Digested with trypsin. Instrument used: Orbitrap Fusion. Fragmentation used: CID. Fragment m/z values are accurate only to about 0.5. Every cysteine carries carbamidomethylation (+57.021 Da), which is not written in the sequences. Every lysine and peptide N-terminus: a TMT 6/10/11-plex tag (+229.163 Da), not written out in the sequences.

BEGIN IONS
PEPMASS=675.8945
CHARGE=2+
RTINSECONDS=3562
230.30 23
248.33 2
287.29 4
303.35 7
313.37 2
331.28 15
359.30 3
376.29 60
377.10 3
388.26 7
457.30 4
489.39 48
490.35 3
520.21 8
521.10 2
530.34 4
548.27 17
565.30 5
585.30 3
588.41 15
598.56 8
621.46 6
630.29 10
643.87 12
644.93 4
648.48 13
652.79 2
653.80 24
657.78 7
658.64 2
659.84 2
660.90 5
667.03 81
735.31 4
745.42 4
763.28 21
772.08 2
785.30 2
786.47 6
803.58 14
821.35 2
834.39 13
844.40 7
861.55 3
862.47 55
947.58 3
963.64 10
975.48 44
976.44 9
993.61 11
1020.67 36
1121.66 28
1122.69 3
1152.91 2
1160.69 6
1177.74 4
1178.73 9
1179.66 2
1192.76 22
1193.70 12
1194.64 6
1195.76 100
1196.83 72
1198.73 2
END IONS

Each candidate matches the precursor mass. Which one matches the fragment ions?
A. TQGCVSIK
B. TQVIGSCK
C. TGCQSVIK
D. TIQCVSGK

It is C, TGCQSVIK. Number of matched b and y ions: 6 for A, 4 for B, 12 for C and 5 for D.

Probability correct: 0.99
Peak labels:
  303.35 a1
  331.28 b1
  359.30 y1-NH3
  376.29 y1
  377.10 y1 isotope
  388.26 b2
  489.39 y2
  490.35 y2 isotope
  520.21 a3
  530.34 b3-H2O
  548.27 b3
  588.41 y3
  667.03 precursor-H2O++
  735.31 a5
  745.42 b5-H2O
  763.28 b5
  786.47 y5-NH3
  803.58 y5
  844.40 b6-H2O
  862.47 b6
  947.58 a7
  963.64 y6
  975.48 b7
  976.44 b7 isotope
  1020.67 y7